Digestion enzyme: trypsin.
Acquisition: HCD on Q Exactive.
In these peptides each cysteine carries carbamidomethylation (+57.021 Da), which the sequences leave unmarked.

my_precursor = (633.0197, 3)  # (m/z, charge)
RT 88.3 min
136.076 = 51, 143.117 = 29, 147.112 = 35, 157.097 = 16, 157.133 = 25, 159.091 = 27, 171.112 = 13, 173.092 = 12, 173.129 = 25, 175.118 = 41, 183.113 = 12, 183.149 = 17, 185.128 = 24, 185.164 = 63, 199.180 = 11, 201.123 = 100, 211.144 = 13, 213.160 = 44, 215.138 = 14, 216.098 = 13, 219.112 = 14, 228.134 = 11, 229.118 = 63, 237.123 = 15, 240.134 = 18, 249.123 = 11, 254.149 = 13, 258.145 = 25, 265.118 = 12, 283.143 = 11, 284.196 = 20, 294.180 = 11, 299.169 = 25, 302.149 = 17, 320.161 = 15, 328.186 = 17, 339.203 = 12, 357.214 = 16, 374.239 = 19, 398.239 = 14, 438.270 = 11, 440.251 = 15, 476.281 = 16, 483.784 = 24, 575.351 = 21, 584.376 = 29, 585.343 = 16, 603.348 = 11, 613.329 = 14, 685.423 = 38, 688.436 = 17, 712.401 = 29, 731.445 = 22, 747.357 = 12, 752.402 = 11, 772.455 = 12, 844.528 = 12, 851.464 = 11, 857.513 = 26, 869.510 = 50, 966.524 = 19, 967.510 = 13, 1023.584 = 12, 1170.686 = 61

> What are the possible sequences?
VLAFTAVGDGPPSPTIQVK, 99%

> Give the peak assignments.
147.11 -> y1, 185.16 -> a2, 213.16 -> b2, 228.13 -> AVG internal, 284.20 -> b3, 302.15 -> AFT-H2O internal, 320.16 -> AFT internal, 357.21 -> y3-NH3, 374.24 -> y3, 440.25 -> PTIQ internal, 483.78 -> y9^2, 575.35 -> a6, 585.34 -> b6-H2O, 603.35 -> b6, 685.42 -> y6, 772.46 -> y7, 869.51 -> y8, 1023.58 -> y10

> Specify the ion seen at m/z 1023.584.
Peak m/z 1023.584 -> y10: the last 10 residues (GPPSPTIQVK), charge 1+.

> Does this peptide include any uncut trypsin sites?
There are none.